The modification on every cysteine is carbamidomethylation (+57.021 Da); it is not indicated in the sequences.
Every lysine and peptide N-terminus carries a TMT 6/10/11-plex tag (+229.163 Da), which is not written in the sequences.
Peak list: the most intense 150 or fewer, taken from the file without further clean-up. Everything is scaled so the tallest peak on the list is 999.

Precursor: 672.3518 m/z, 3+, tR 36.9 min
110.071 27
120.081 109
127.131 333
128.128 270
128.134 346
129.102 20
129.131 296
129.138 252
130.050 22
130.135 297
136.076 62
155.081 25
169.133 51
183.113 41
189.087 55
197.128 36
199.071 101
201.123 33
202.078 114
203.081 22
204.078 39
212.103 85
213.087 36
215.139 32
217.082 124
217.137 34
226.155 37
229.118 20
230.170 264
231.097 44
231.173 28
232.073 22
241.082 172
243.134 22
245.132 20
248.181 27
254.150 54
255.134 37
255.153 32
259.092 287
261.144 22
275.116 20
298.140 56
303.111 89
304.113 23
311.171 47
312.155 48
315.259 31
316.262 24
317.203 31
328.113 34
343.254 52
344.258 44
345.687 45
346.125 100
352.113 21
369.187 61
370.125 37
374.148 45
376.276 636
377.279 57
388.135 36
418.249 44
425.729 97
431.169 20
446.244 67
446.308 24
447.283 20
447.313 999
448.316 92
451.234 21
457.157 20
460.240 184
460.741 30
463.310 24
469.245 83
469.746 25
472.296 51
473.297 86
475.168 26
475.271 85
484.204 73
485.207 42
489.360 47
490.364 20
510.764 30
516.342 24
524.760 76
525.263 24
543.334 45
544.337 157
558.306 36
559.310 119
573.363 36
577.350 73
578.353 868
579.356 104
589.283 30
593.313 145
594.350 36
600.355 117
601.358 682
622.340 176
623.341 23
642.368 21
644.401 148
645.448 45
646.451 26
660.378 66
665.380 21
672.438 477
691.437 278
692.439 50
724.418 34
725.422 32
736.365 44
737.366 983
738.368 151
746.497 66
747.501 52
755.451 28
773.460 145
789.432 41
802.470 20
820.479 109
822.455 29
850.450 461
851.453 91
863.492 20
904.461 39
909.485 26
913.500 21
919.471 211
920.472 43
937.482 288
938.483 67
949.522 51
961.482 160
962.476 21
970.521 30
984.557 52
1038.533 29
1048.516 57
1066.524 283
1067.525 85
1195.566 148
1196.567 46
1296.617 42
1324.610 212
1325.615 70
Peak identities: imm F = 120.081 | tag reporter = 127.131 | tag reporter = 128.128 | tag reporter = 128.134 | tag reporter = 129.131 | tag reporter = 129.138 | tag reporter = 130.135 | int LS-H2O = 183.113 | int SE-CO = 189.087 | int SE-H2O = 199.071 | int LS = 201.123 | int EL-CO = 215.139 | int SE = 217.082 | int LM-CO = 217.137 | int DL = 229.118 | cleaved tag = 230.170 | int EE-CO = 231.097 | cleaved tag isotope = 231.173 | int EE-H2O = 241.082 | int EL = 243.134 | int LM = 245.132 | int EE = 259.092 | b1 = 317.203 | int SEE-H2O = 328.113 | int SEE = 346.125 | int EEE-H2O = 370.125 | y1 = 376.276 | y1 isotope = 377.279 | int EEE = 388.135 | b2 = 418.249 | y2 = 447.313 | y2 isotope = 448.316 | int SEEE = 475.168 | b3 = 475.271 | y3 = 578.353 | y3 isotope = 579.356 | b4 = 622.340 | b4 isotope = 623.341 | y4 = 691.437 | y4 isotope = 692.439 | b5 = 737.366 | b5 isotope = 738.368 | y5-H2O = 802.470 | y5 = 820.479 | a6 = 822.455 | b6 = 850.450 | b6 isotope = 851.453 | a7 = 909.485 | b7-H2O = 919.471 | b7-H2O isotope = 920.472 | b7 = 937.482 | b7 isotope = 938.483 | y6 = 949.522 | a8 = 1038.533 | b8-H2O = 1048.516 | b8 = 1066.524 | b8 isotope = 1067.525 | b9 = 1195.566 | b9 isotope = 1196.567 | a10 = 1296.617 | b10 = 1324.610 | b10 isotope = 1325.615
Interpretation: STGFDLSEEELMAK (confidence 80%) / STGFDLSEEEIMAK (confidence 15%)
Measured neutral mass: 2014.034 Da

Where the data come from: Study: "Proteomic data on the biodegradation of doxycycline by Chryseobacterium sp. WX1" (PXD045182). The sample was prepared from Chryseobacterium sp. P567. The sample: strain: WX1; material: cells; time: 24 h; medium: doxycycline degradation medium. Peptides were generated by digestion with trypsin. The fragmentation method was HCD, and the measurements were made on Orbitrap Exploris 480.